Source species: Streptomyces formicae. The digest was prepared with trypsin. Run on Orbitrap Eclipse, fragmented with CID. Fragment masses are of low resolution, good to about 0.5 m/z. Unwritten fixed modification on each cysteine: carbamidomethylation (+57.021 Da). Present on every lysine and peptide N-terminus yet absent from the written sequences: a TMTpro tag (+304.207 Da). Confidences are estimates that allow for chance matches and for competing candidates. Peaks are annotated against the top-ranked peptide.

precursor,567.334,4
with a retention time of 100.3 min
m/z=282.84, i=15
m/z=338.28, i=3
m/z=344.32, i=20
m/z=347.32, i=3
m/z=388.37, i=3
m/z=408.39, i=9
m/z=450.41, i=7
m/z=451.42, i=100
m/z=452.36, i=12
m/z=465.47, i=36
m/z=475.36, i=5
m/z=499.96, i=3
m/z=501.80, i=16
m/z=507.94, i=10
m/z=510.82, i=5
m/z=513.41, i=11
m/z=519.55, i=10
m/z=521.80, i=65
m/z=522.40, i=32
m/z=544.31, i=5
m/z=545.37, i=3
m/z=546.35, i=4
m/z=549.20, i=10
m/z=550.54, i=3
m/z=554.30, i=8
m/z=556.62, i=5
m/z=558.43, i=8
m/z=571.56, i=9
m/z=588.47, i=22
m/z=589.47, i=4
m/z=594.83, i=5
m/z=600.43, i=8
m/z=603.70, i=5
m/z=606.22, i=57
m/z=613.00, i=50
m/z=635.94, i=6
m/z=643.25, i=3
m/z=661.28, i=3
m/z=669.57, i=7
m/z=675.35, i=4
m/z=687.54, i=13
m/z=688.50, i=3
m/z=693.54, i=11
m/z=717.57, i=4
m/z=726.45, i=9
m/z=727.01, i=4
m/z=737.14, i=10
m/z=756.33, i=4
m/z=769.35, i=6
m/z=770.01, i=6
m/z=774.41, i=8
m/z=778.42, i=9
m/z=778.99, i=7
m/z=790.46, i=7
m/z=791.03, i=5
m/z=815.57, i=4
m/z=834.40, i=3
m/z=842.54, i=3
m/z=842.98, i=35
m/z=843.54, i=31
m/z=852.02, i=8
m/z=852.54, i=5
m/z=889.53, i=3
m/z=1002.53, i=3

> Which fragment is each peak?
282.84: y2²⁺
344.32: b4²⁺
408.39: b5²⁺
451.42: y1
452.36: y1 M+1
465.47: b6²⁺
475.36: b2
521.80: b7²⁺
571.56: b8²⁺
588.47: b3
589.47: b3 M+1
613.00: y8²⁺
687.54: b4
688.50: b4 M+1
693.54: y3
726.45: y10²⁺
737.14: b11²⁺
778.42: b12-H2O²⁺
790.46: y11²⁺
815.57: b5
842.98: b13-H2O²⁺
852.02: b13²⁺

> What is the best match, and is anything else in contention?
  VALVQNLVEDSTELK (prob. 99%)

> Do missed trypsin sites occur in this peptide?
It has none.

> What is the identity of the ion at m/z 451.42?
m/z 451.42 is y1: the last residue (K), charge 1+.